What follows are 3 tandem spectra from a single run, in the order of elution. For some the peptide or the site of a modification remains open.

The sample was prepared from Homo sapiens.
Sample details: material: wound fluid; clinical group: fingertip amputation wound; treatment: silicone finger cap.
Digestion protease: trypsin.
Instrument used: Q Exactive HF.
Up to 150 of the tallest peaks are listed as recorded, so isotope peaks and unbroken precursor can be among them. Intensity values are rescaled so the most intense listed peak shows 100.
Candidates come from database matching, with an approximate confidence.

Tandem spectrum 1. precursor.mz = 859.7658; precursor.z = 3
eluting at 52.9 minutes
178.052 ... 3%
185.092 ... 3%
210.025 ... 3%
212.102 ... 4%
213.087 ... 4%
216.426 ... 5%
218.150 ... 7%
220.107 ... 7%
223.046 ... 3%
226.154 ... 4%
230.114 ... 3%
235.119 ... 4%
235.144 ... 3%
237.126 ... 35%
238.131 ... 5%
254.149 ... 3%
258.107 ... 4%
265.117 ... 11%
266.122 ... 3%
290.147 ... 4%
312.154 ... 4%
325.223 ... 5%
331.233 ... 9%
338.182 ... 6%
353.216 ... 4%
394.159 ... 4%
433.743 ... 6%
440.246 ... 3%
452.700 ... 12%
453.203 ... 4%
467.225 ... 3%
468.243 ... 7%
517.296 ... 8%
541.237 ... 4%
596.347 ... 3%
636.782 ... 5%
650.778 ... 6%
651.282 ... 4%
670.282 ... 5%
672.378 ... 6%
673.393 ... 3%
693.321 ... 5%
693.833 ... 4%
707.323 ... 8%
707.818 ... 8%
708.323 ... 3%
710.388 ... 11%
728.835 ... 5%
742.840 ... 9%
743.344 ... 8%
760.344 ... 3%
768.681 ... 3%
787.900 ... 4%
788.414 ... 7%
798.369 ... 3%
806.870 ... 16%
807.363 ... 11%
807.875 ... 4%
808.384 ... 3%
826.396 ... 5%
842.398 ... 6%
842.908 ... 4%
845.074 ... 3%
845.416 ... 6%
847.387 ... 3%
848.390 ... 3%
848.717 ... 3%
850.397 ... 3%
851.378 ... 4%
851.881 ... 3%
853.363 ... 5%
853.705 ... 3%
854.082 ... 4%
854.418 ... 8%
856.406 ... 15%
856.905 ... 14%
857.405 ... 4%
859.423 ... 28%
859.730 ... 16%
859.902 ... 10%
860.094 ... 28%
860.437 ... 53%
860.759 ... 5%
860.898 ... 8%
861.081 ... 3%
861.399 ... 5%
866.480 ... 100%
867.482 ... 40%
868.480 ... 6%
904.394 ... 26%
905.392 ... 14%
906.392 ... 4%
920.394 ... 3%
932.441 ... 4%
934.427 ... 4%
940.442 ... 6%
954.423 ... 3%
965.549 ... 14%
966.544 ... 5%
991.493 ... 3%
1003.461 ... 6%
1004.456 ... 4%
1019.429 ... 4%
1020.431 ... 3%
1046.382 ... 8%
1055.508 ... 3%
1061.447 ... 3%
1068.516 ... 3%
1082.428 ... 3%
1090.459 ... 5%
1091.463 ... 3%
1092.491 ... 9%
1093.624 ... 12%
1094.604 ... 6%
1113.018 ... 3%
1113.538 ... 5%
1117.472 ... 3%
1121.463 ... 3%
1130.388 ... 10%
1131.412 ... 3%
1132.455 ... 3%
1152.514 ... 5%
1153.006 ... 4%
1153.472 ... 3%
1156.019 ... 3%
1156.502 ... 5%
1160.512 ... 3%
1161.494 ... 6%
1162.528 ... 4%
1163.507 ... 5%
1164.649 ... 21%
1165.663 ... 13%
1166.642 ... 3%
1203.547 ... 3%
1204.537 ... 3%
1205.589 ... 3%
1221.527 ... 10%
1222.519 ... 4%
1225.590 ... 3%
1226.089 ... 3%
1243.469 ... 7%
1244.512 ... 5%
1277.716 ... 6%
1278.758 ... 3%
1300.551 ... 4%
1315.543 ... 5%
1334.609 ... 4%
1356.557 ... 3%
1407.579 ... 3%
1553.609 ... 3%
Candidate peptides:
- K[+27.9949]PVDEYKDC[+57.0215]HLAQVPSHTVVAR | good
Mods: formylation on K1 and carbamidomethylation on C9
Bonds covered: 12 of 21
Organism: Homo sapiens
Precursor neutral mass: 2576.276 Da
Marked peaks: 185.092 = int(PS) | 226.154 = a2 | 237.126 = b2-NH3 | 238.131 = b2-NH3 iso1 | 254.149 = b2 | 290.147 = b5-H2O++ | 312.154 = int(PVD) | 325.223 = a3 | 338.182 = int(HTV) | 353.216 = b3 | 433.743 = y8++ | 440.246 = a4 | 468.243 = b4 | 650.778 = b10++ | 651.282 = b10++ iso1 | 707.323 = b11++ | 742.840 = b12++ | 743.344 = b12++ iso1 | 760.344 = b6 | 787.900 = y14++ | 798.369 = b13-NH3++ | 806.870 = b13++ | 845.416 = y15++ | 847.387 = b14-H2O++ | 854.082 = precursor-NH3+++ | 854.418 = precursor-NH3+++ iso1 | 856.406 = b14++ | 856.905 = b14++ iso1 | 857.405 = b14++ iso2 | 866.480 = y8 | 867.482 = y8 iso1 | 868.480 = y8 iso2 | 965.549 = y9 | 1003.461 = b8 | 1004.456 = b8 iso1 | 1055.508 = y18++ | 1093.624 = y10 | 1113.018 = y19++ | 1163.507 = b9 | 1164.649 = y11 | 1277.716 = y12 | 1300.551 = b10

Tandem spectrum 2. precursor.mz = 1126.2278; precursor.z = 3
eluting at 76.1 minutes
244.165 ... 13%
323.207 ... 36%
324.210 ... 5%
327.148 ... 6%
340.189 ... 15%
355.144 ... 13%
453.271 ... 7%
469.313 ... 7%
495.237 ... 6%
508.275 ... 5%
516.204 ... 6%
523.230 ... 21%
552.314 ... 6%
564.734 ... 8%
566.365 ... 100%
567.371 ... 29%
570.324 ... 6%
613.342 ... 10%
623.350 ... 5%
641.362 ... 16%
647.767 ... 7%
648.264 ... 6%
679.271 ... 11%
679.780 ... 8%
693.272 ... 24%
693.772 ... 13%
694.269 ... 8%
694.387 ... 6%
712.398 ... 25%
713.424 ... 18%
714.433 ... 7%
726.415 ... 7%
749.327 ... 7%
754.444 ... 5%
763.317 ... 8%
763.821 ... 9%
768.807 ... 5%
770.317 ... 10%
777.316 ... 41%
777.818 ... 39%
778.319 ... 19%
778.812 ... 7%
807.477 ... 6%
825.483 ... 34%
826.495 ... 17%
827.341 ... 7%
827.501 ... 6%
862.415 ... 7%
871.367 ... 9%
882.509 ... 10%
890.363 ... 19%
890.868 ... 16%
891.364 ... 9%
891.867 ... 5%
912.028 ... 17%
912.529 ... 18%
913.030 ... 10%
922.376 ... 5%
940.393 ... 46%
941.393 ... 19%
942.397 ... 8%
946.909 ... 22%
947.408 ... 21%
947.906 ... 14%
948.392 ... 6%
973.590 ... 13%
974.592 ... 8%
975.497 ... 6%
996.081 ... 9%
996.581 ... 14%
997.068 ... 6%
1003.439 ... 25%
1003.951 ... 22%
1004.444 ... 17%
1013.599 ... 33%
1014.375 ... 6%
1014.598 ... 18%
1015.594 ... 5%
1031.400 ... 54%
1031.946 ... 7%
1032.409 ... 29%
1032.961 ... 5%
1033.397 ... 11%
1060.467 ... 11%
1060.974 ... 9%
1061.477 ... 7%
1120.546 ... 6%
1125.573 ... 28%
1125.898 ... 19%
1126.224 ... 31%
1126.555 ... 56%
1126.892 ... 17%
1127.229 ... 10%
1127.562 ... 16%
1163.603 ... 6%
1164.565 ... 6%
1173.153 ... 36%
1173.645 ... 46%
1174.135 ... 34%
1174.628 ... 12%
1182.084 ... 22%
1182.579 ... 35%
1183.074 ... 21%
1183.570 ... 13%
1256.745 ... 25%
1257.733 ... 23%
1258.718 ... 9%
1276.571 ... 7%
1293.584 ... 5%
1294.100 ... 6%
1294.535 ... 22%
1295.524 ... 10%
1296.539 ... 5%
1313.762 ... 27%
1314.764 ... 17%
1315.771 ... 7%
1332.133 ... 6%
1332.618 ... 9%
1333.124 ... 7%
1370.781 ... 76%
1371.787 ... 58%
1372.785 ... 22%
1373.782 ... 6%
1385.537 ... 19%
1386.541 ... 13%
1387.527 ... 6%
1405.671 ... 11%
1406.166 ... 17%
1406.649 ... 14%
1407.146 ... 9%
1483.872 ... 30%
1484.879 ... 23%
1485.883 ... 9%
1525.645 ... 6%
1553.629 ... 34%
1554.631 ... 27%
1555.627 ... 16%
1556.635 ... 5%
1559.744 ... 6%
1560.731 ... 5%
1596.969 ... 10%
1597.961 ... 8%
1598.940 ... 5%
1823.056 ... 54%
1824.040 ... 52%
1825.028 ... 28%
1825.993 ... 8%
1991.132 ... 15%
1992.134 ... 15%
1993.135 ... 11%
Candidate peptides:
- SC[+57.0215]DK[+42.0470]THTC[+57.0215]PPC[+57.0215]PAPELLGGPSVFLFPPKPK | speculative
Precursor neutral mass: 3375.662 Da
Marked peaks: 244.165 = y2 | 323.207 = int(PPK) | 324.210 = int(PPK) iso1 | 340.189 = int(PEL) | 355.144 = int(C[+57.0215]PP) | 453.271 = int(PELL) | 469.313 = y4 | 508.275 = int(PAPEL) | 516.204 = b4-NH3 | 566.365 = y5 | 567.371 = y5 iso1 | 713.424 = y6 | 714.433 = y6 iso1 | 912.028 = y17++ | 912.529 = y17++ iso1 | 913.030 = y17++ iso2 | 973.590 = y8 | 974.592 = y8 iso1 | 996.081 = y19++ | 996.581 = y19++ iso1 | 1173.153 = y22++ | 1173.645 = y22++ iso1 | 1256.745 = y11 | 1313.762 = y12 | 1314.764 = y12 iso1 | 1315.771 = y12 iso2 | 1332.618 = b24++ | 1333.124 = b24++ iso1 | 1370.781 = y13 | 1371.787 = y13 iso1 | 1372.785 = y13 iso2 | 1373.782 = y13 iso3 | 1483.872 = y14 | 1484.879 = y14 iso1 | 1485.883 = y14 iso2 | 1596.969 = y15 | 1597.961 = y15 iso1 | 1823.056 = y17 | 1991.132 = y19 | 1992.134 = y19 iso1 | 1993.135 = y19 iso2

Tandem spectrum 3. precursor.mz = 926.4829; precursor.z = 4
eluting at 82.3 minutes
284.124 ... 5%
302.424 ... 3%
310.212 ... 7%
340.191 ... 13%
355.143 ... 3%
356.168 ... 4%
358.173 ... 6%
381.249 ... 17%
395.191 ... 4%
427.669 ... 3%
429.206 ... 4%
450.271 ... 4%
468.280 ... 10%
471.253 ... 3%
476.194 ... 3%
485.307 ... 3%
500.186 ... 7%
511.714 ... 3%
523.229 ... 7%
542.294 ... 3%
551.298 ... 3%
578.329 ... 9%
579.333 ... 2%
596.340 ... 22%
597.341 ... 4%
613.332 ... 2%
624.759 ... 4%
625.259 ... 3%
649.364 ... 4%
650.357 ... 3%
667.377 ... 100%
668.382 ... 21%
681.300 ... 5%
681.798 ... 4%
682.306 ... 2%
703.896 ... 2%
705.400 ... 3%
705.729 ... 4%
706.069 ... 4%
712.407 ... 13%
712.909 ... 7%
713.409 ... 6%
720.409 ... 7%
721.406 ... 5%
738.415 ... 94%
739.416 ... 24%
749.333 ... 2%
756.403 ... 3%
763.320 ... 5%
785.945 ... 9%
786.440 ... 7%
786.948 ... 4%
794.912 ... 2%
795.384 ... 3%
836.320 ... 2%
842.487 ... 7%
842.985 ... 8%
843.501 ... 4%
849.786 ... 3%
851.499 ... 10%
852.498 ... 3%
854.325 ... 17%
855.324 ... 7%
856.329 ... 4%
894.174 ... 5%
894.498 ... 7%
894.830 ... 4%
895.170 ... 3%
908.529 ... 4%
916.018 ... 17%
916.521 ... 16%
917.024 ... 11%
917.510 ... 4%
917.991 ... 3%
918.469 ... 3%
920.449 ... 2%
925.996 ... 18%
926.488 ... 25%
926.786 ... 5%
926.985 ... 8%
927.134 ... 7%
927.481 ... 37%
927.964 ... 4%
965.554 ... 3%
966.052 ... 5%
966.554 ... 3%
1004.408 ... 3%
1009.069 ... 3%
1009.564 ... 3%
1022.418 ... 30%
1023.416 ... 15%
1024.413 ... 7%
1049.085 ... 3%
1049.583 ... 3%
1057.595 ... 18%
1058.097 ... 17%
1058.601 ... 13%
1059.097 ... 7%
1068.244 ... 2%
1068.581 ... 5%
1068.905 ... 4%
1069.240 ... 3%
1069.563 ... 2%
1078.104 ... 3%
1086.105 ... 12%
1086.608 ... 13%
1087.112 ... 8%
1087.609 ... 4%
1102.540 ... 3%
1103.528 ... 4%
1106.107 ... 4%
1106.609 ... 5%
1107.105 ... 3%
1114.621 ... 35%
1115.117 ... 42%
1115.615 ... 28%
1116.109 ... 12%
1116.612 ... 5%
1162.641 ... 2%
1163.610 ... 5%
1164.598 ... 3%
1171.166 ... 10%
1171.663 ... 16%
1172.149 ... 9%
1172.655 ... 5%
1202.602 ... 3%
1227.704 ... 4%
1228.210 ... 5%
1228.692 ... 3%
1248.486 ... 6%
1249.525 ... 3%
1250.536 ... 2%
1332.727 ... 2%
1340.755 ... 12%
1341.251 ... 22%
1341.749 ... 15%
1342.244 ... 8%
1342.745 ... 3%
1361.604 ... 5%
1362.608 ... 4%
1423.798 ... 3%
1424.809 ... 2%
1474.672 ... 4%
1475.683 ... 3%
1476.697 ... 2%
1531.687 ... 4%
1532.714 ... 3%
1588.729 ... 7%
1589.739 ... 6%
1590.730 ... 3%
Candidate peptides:
- THTC[+57.0215]PPC[+57.0215]PAPELLGGPSVFLFPPKPK[+42.0470]DTLMISR | speculative
- THTC[+57.0215]PPC[+57.0215]PAPELLGGPSVFLFPPK[+42.0470]PKDTLMISR | speculative
Precursor neutral mass: 3701.902 Da
Marked peaks (best match): 355.143 = int(C[+57.0215]PP) | 395.191 = int(PAPE) | 427.669 = b7++ | 476.194 = b8++ | 500.186 = b4 | 511.714 = b9++ | 523.229 = int(PPC[+57.0215]PA) | 624.759 = b11++ | 625.259 = b11++ iso1 | 681.300 = b12++ | 681.798 = b12++ iso1 | 705.729 = y18+++ | 706.069 = y18+++ iso1 | 720.409 = y6 | 721.406 = y6 iso1 | 836.320 = b7-H2O | 854.325 = b7 | 855.324 = b7 iso1 | 856.329 = b7 iso2 | 926.488 = precursor++++ | 966.052 = y16++ | 966.554 = y16++ iso1 | 1004.408 = b9-H2O | 1022.418 = b9 | 1023.416 = b9 iso1 | 1024.413 = b9 iso2 | 1049.085 = y18-H2O++ | 1049.583 = y18-H2O++ iso1 | 1078.104 = y19-NH3++ | 1106.107 = y20-H2O++ | 1106.609 = y20-H2O++ iso1 | 1107.105 = y20-H2O++ iso2 | 1162.641 = y21-H2O++ | 1248.486 = b11 | 1332.727 = y24-NH3++ | 1341.251 = y24++ | 1341.749 = y24++ iso1 | 1342.244 = y24++ iso2 | 1342.745 = y24++ iso3 | 1361.604 = b12 | 1362.608 = b12 iso1 | 1474.672 = b13 | 1475.683 = b13 iso1 | 1476.697 = b13 iso2 | 1531.687 = b14 | 1588.729 = b15 | 1589.739 = b15 iso1 | 1590.730 = b15 iso2